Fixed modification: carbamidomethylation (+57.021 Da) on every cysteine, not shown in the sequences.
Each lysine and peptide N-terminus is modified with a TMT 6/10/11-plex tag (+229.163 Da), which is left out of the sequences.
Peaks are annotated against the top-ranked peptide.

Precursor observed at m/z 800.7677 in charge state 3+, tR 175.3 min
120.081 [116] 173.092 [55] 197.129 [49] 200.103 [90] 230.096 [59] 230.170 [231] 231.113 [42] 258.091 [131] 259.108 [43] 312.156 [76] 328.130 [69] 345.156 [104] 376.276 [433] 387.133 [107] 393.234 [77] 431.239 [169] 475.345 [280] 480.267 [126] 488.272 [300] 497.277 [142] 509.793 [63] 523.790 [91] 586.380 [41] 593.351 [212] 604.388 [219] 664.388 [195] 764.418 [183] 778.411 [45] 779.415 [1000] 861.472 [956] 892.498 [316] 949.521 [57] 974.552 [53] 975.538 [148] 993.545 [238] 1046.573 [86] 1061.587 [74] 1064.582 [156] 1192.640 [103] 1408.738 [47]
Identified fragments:
* 376.276 = y1 +K
* 475.345 = y2 +V
* 604.388 = y3 +E
* 764.418 = y4 +C
* 861.472 = y5 +P
* 431.239 = y5 2+
* 974.552 = y6 +L
* 1061.587 = y7 +S
* 393.234 = b1 +Y
* 480.267 = b2 +S
* 593.351 = b3 +L
* 664.388 = b4 +A
* 779.415 = b5 +D
* 892.498 = b6 +L
* 993.545 = b7 +T
* 1064.582 = b8 +A
* 1192.640 = b9 +Q
* 586.380 = y3-H2O
* 975.538 = b7-H2O
* 1046.573 = b8-H2O
* 1408.738 = b11-H2O
* 173.092 = int. TA
* 200.103 = int. AQ
* 230.096 = int. PC-CO
* 258.091 = int. PC
* 387.133 = int. PCE
* 120.081 = F immonium
* 230.170 = intact tag
Ranked matches: {"YSLADLTAQFSLPCEVK": "99%"}
Mods: only the fixed ones
Theoretical neutral mass: 2399.2812 Da
Error: +0.0 ppm
Protein match: Protein THEMIS2 (THEMIS2, Q5TEJ8)
Position in protein: 440-456
Protein's organism: Homo sapiens
Precursor neutral mass: 2399.281 Da
Order taken from the database: none

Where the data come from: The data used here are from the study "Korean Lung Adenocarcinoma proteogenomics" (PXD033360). Source organism: Homo sapiens. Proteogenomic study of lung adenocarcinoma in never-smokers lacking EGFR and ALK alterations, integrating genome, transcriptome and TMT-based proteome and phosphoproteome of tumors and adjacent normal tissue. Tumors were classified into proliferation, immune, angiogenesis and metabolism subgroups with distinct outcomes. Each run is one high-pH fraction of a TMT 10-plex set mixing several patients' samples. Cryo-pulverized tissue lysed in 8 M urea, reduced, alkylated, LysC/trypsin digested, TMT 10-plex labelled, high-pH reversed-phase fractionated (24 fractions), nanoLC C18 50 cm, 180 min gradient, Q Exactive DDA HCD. The sample: material: lung tissue; clinical group: never-smoker lung adenocarcinoma without EGFR or ALK alteration; extract: tryptic peptides, high-pH reversed-phase fraction, global proteome; fraction: 16. Enzyme used for proteolysis: trypsin. Instrument: Q Exactive; fragmentation: HCD.